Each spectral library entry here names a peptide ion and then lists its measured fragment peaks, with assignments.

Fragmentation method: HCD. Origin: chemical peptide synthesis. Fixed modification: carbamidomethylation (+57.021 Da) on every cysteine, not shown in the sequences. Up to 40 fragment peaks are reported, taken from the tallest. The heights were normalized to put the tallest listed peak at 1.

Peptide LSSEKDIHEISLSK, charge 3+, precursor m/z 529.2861
mz 463.770 | abundance 1.00 | assignment y8^2+
mz 693.368 | abundance 0.66 | assignment y12^2+
mz 736.885 | abundance 0.66 | assignment y13^2+
mz 523.284 | abundance 0.45 | assignment prec-H2O^3+
mz 660.321 | abundance 0.41 | assignment b6
mz 491.592 | abundance 0.34 | assignment y13^3+
mz 676.389 | abundance 0.22 | assignment y6
mz 462.581 | abundance 0.22 | assignment y12^3+
mz 517.281 | abundance 0.20
mz 201.124 | abundance 0.20 | assignment b2
mz 407.228 | abundance 0.17 | assignment y7^2+
mz 173.129 | abundance 0.17 | assignment a2
mz 520.258 | abundance 0.16 | assignment b9^2+
mz 455.736 | abundance 0.14 | assignment b8^2+
mz 129.103 | abundance 0.14 | assignment y1-H2O
mz 547.346 | abundance 0.11 | assignment y5
mz 585.331 | abundance 0.11 | assignment y10^2+
mz 147.113 | abundance 0.08 | assignment y1
mz 649.853 | abundance 0.07 | assignment y11^2+
mz 234.145 | abundance 0.07 | assignment y2
mz 434.262 | abundance 0.07 | assignment y4
mz 441.738 | abundance 0.06
mz 620.317 | abundance 0.05 | assignment b11^2+
mz 720.374 | abundance 0.05 | assignment b13^2+
mz 727.880 | abundance 0.05 | assignment y13-H2O^2+
mz 741.877 | abundance 0.05
mz 251.150 | abundance 0.04 | assignment int(IH)
mz 611.309 | abundance 0.04 | assignment b11-H2O^2+
mz 456.578 | abundance 0.04
mz 485.588 | abundance 0.04
mz 730.391 | abundance 0.04
mz 494.920 | abundance 0.04
mz 642.309 | abundance 0.04 | assignment b6-H2O
mz 576.798 | abundance 0.04 | assignment b10^2+
mz 711.367 | abundance 0.04 | assignment b13-H2O^2+
mz 813.447 | abundance 0.04 | assignment y7
mz 155.118 | abundance 0.03
mz 773.406 | abundance 0.03 | assignment b7
mz 684.365 | abundance 0.03 | assignment y12-H2O^2+
mz 130.087 | abundance 0.03 | assignment y1-NH3
Certainty: confident

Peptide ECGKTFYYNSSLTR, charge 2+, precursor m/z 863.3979
mz 854.393 | abundance 1.00 | assignment prec-H2O^2+
mz 1251.601 | abundance 0.19 | assignment y10
mz 1150.553 | abundance 0.12 | assignment y9
mz 1003.486 | abundance 0.11 | assignment y8
mz 840.423 | abundance 0.11 | assignment y7
mz 798.878 | abundance 0.08 | assignment y13^2+
mz 718.863 | abundance 0.08 | assignment y12^2+
mz 845.885 | abundance 0.06
mz 186.124 | abundance 0.05 | assignment int(GK)
mz 677.359 | abundance 0.05 | assignment y6
mz 129.102 | abundance 0.05
mz 576.244 | abundance 0.05 | assignment b5
mz 763.410 | abundance 0.04
mz 845.389 | abundance 0.04
mz 290.081 | abundance 0.04 | assignment b2
mz 748.888 | abundance 0.04
mz 558.236 | abundance 0.04 | assignment b5-H2O
mz 457.186 | abundance 0.04 | assignment b4-H2O
mz 1436.721 | abundance 0.03 | assignment y12
mz 475.198 | abundance 0.03 | assignment b4
mz 705.302 | abundance 0.03 | assignment b6-H2O
mz 723.314 | abundance 0.03 | assignment b6
mz 855.375 | abundance 0.03
mz 886.376 | abundance 0.02 | assignment b7
mz 175.119 | abundance 0.02 | assignment y1
mz 390.210 | abundance 0.02
mz 1368.670 | abundance 0.02
mz 563.315 | abundance 0.02 | assignment y5
mz 690.351 | abundance 0.02 | assignment y11^2+
mz 892.470 | abundance 0.02
mz 853.947 | abundance 0.02
mz 347.102 | abundance 0.02 | assignment b3
mz 962.477 | abundance 0.02
mz 1233.588 | abundance 0.01 | assignment y10-H2O
mz 817.894 | abundance 0.01
mz 276.166 | abundance 0.01 | assignment y2
mz 272.070 | abundance 0.01 | assignment b2-H2O
mz 346.154 | abundance 0.01 | assignment int(CGK)
mz 868.370 | abundance 0.01 | assignment b7-H2O
mz 540.223 | abundance 0.01
Certainty: confident